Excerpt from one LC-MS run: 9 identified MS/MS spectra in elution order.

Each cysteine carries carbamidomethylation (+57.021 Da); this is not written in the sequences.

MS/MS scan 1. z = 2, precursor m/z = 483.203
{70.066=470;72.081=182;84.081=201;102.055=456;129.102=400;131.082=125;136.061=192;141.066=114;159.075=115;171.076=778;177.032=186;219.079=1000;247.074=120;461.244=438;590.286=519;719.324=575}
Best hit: DMEEASQR - 90%
Chemical formula: C36H60N12O17S
Intensity explained: 59%
Order taken from the database: D1-M2, A5-R8
Ion assignments:
461.244,y4
590.286,y5
719.324,y6
247.074,b2
219.079,a2
131.082,internal AS-CO
141.066,internal AS-H2O
159.075,internal AS
102.055,E immonium

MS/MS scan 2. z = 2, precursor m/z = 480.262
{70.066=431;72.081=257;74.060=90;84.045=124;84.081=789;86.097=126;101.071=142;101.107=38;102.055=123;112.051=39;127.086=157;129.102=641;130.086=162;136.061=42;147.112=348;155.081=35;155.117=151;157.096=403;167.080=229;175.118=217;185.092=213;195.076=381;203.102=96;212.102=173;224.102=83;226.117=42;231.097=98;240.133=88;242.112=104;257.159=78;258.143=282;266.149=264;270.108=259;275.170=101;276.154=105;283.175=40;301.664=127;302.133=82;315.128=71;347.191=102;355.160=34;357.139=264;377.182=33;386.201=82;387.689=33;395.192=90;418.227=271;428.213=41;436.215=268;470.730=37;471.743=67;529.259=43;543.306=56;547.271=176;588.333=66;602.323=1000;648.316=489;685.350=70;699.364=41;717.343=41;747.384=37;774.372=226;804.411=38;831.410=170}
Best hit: KDQALEQK - 90%
Chemical formula: C40H70N12O15
Intensity explained: 32%
Order taken from the database: D2-Q3, A4-E6
Ion assignments:
147.112,y1
275.170,y2
588.333,y5
831.410,y7
685.350,b6
129.102,y1-H2O
130.086,y1-NH3
257.159,y2-H2O
258.143,y2-NH3
386.201,y3-H2O
699.364,y6-NH3
226.117,b2-H2O
355.160,b3-NH3
101.107,a1
471.743,precursor-NH3²⁺
84.045,E-H2O immonium
84.081,K-NH3 immonium
86.097,L/I immonium
101.071,Q immonium
102.055,E immonium
Probably co-isolated: SPGDPSKDR (2+, m/z 479.73): y1 175.118, b2 185.092, b3 242.112, b4 357.139, y5 602.323, y7 774.372

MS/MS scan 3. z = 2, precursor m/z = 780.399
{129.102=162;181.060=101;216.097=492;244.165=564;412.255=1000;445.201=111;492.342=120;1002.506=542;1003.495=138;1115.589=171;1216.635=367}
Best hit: SQQTLDTTSSVPAPK - 90%
Chemical formula: C65H110N18O26
Intensity explained: 90%
Order taken from the database: S1-Q2, D6-V11, P12-A13, P14-K15
Ion assignments:
244.165,y2
412.255,y4
1002.506,y10
1115.589,y11
1216.635,y12
216.097,b2
445.201,b4
129.102,y1-H2O

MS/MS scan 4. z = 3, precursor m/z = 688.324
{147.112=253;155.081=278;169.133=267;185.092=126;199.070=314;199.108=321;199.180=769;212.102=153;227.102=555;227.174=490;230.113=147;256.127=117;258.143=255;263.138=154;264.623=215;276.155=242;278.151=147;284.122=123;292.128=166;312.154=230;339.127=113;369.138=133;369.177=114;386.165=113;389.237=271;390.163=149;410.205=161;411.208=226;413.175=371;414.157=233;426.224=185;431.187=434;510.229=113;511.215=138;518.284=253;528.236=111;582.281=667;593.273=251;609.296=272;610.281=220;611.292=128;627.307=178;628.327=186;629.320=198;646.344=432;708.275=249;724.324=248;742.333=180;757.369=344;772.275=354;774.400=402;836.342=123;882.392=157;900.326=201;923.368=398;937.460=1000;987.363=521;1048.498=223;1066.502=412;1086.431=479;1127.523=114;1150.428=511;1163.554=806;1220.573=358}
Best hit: QTSGGPVDTGPEYQQELEK - 99%
Chemical formula: C87H135N23O35
Intensity explained: 62%
Order taken from the database: Q1-T2, S3-G5
Ion assignments:
147.112,y1
276.155,y2
389.237,y3
518.284,y4
646.344,y5
774.400,y6
937.460,y7
1066.502,y8
1163.554,y9
582.281,y9²⁺
1220.573,y10
230.113,b2
431.187,b5
528.236,b6
627.307,b7
742.333,b8
258.143,y2-H2O
628.327,y5-H2O
757.369,y6-NH3
1048.498,y8-H2O
212.102,b2-H2O
413.175,b5-H2O
414.157,b5-NH3
510.229,b6-H2O
511.215,b6-NH3
609.296,b7-H2O
610.281,b7-NH3
724.324,b8-H2O
882.392,b10-H2O
155.081,internal GP
199.108,internal PE-CO
227.102,internal PE
256.127,internal TGP
284.122,internal GPE
292.128,internal YQ
312.154,internal PVD
369.177,internal GPVD
386.165,internal QQE
390.163,internal PEY

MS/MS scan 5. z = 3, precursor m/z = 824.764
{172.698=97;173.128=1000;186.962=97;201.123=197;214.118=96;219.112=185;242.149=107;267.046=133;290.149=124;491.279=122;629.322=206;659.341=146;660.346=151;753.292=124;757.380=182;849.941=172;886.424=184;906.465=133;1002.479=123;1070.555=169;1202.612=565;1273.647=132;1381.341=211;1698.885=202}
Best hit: TVTSGSIQPVTQAPQAGQMVDTKK - 90%
Chemical formula: C104H178N30O37S
Intensity explained: 54%
Order taken from the database: T1-V2, T3-Q8, P9-Q12, P14-A16, G17-V20, D21-K24
Ion assignments:
491.279,y4
906.465,y8
1202.612,y11
1273.647,y12
1698.885,y16
849.941,y16²⁺
201.123,b2
173.128,a2
242.149,internal IQ

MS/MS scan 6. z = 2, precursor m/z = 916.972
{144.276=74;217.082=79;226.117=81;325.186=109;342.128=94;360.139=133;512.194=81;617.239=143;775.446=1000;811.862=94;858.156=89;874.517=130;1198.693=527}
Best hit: (ac)-TSESTSPQVVPPLHSPK - 90%
Chemical formula: C80H129N21O28
Intensity explained: 87%
Order taken from the database: T1-E3, S4-S6, P7-V9, P11-K17
Ion assignments:
775.446,y7
874.517,y8
1198.693,y11
360.139,b3
342.128,b3-H2O
617.239,b6-H2O
217.082,internal SE
226.117,internal PQ
325.186,internal PQV

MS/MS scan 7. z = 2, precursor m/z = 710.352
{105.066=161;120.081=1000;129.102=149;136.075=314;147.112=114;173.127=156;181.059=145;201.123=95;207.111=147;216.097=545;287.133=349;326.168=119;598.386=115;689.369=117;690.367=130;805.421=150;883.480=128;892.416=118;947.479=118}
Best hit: SQAWSDM(ox)PQIIK - 90%
Chemical formula: C62H98N16O20S
Intensity explained: 36%
Order taken from the database: S1-Q2, S5-M7, P8-I11
Ion assignments:
147.112,y1
598.386,y5
947.479,y8
216.097,b2
287.133,b3
129.102,y1-H2O
883.480,y8-CH4SO

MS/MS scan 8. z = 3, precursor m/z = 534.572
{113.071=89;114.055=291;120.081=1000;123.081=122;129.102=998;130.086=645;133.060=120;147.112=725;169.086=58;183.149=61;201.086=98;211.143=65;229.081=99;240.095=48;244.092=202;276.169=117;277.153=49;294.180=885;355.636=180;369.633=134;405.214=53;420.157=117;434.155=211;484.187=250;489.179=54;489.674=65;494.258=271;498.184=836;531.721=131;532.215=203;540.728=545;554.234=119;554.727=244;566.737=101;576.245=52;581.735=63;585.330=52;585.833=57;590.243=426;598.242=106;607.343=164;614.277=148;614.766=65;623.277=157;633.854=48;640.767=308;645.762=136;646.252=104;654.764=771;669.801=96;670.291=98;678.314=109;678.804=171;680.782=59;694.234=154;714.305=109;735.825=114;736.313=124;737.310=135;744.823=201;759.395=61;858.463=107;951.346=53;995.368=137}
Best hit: ADQLT(ph)EEQIAEFK - 90%
Chemical formula: C66H105N16O28P
Intensity explained: 37%
Order taken from the database: A1-Q8, A10-E11
Ion assignments:
147.112,y1
294.180,y2
494.258,y4
607.343,y5
995.368,b8
129.102,y1-H2O
130.086,y1-NH3
276.169,y2-H2O
277.153,y2-NH3
405.214,y3-H2O
120.081,F immonium

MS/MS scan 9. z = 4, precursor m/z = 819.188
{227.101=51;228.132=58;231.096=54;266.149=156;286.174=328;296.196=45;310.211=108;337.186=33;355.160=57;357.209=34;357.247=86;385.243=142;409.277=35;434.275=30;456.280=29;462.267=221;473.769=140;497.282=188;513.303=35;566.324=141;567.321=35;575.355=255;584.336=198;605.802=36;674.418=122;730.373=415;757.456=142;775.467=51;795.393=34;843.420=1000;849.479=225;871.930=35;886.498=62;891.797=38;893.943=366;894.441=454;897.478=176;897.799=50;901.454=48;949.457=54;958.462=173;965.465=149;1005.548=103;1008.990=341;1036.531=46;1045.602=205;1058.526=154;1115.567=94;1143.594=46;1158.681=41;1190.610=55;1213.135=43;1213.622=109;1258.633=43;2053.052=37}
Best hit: TALVQAPPAPVIVTETPEPAMTSGVYRPPGAR - 90%
Chemical formula: C146H237N39O44S
Intensity explained: 78%
Order taken from the database: T1-L3, P7-A9, P10-V11, P17-E18, P19-R27, P28-R32
Ion assignments:
497.282,y5
730.373,y14²⁺
843.420,y16²⁺
893.943,y17²⁺
958.462,y18²⁺
1008.990,y19²⁺
1058.526,y20²⁺
1213.135,y23²⁺
897.478,y26³⁺
286.174,b3
385.243,b4
513.303,b5
584.336,b6
849.479,b9
1045.602,b11
1158.681,b12
1143.594,y11-NH3
949.457,y18-H2O²⁺
566.324,b6-H2O
357.247,a4
227.101,internal PE
228.132,internal VQ
231.096,internal TE
266.149,internal APP
310.211,internal PVI
337.186,internal APPA
409.277,internal PVIV
462.267,internal PPAPV
575.355,internal PPAPVI
894.441,y17²⁺ iso1

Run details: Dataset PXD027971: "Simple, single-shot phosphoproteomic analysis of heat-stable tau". The study covers Macaca mulatta and Rattus norvegicus. Heat-stable (boiled, high salt, beta-mercaptoethanol) brain lysate; DTT or TCEP reduction, iodoacetamide alkylation, trypsin digestion, C18 desalting; total or TiO2-enriched phosphopeptides; nanoAcquity C18 140 min gradient, Q Exactive Plus, top-20 DDA HCD. The digesting enzyme was trypsin.